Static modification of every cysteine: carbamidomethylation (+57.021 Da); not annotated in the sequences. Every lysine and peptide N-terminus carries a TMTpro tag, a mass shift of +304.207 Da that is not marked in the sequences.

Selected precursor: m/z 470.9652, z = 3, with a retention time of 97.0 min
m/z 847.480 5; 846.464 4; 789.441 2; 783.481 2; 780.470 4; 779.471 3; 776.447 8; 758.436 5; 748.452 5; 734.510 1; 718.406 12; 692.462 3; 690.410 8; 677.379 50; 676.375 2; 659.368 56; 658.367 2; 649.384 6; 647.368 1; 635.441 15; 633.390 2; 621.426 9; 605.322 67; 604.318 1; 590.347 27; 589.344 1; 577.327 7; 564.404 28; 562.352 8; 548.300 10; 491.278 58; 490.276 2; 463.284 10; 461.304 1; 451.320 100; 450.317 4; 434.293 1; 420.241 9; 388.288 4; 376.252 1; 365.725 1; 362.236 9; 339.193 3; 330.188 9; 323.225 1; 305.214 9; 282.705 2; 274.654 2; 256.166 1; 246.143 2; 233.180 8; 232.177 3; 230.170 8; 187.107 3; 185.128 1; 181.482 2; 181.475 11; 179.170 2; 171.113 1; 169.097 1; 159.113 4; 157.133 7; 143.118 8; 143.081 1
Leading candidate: GEVSVALK [0.99]
PTMs: only the fixed ones
Elemental formula: C51[13C]14H113N11[15N]4O18
Monoisotopic mass: 1409.8739 Da
Explained intensity: 66%
Bond coverage: 7 of 7
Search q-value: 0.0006
Observed mass: 1409.874 Da
Order not shown by the fragments: none
Annotated peaks:
m/z 847.480 5 = b6; 846.464 4 = unassigned; 789.441 2 = unassigned; 783.481 2 = unassigned; 780.470 4 = unassigned; 779.471 3 = unassigned; 776.447 8 = b5; 758.436 5 = b5-H2O; 748.452 5 = a5; 734.510 1 = y4; 718.406 12 = unassigned; 692.462 3 = unassigned; 690.410 8 = unassigned; 677.379 50 = b4; 676.375 2 = unassigned; 659.368 56 = b4-H2O; 658.367 2 = unassigned; 649.384 6 = a4; 647.368 1 = unassigned; 635.441 15 = y3; 633.390 2 = unassigned; 621.426 9 = unassigned; 605.322 67 = unassigned; 604.318 1 = unassigned; 590.347 27 = b3; 589.344 1 = unassigned; 577.327 7 = unassigned; 564.404 28 = y2; 562.352 8 = a3; 548.300 10 = unassigned; 491.278 58 = b2; 490.276 2 = unassigned; 463.284 10 = a2; 461.304 1 = unassigned; 451.320 100 = y1; 450.317 4 = unassigned; 434.293 1 = y1-NH3; 420.241 9 = unassigned; 388.288 4 = unassigned; 376.252 1 = unassigned; 365.725 1 = unassigned; 362.236 9 = b1; 339.193 3 = unassigned; 330.188 9 = unassigned; 323.225 1 = unassigned; 305.214 9 = whole tag; 282.705 2 = y2++; 274.654 2 = unassigned; 256.166 1 = unassigned; 246.143 2 = unassigned; 233.180 8 = unassigned; 232.177 3 = unassigned; 230.170 8 = unassigned; 187.107 3 = internal-VS; 185.128 1 = internal-AL; 181.482 2 = unassigned; 181.475 11 = unassigned; 179.170 2 = unassigned; 171.113 1 = internal-VA; 169.097 1 = internal-VS-H2O; 159.113 4 = internal-VS-CO; 157.133 7 = internal-AL-CO; 143.118 8 = internal-VA-CO; 143.081 1 = unassigned
Looks chimeric with: DAGGIAGLK, 3+, precursor 470.63. Ions: b3 548.300, b4 605.322, y3 621.426, y4 692.462, b5 718.406, b6 789.441, b7 846.464

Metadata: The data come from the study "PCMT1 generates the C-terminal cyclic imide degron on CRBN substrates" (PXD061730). The study's record names Homo sapiens and Mus musculus. Sample details: run type: fraction series; material: hippocampus; tmt channels: wild type and Crbn knockout mice (4 each); fraction: 10. Proteolysis: trypsin. Peptides were fragmented with HCD and the spectra were recorded on Orbitrap Eclipse.